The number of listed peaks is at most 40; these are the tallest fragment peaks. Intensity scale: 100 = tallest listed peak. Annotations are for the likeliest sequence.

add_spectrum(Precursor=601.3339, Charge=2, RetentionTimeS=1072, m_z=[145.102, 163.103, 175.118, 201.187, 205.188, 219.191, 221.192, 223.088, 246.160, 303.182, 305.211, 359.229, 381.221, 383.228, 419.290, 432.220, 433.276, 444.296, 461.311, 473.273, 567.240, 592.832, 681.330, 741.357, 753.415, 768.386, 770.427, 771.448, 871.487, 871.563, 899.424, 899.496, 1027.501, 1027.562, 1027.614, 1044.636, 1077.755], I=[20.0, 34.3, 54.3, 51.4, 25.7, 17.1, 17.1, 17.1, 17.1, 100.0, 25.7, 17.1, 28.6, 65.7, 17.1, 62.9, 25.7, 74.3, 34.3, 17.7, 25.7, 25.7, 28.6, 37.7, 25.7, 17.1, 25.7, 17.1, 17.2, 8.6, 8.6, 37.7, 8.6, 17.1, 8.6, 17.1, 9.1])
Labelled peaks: y1 +R (175.118), y2 +Q (303.182), y3 +E (432.220), y6 +PPD (741.357), b1 +[iTRAQ8plex]-R (461.311), b5 (899.496), b6 +Q (1027.562), b4-NH3 (753.415), precursor-NH3^2+ (592.832)
Rank 1: [iTRAQ8plex]-RPPDEQR [0.85]; else none of these [0.15]
Modified residues: an iTRAQ 8-plex tag on the N-terminus
Molecular formula: C43[13C]7H84N17[15N]O16
Monoisotopic mass: 1200.6518 Da
Backbone bonds with an ion: 4 of 6
From protein: Elongin-B (ELOB, Q15370)
Organism: Homo sapiens

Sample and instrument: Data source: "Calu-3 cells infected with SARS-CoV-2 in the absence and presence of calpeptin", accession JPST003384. The sample is from Homo sapiens. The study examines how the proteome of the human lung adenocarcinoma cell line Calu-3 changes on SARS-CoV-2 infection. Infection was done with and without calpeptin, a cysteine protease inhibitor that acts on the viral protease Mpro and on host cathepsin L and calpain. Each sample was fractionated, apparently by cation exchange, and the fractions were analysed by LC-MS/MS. Recorded for this sample: strain: Calu-3; material: cells. The enzyme used for digestion was trypsin. MS used: TripleTOF 5600.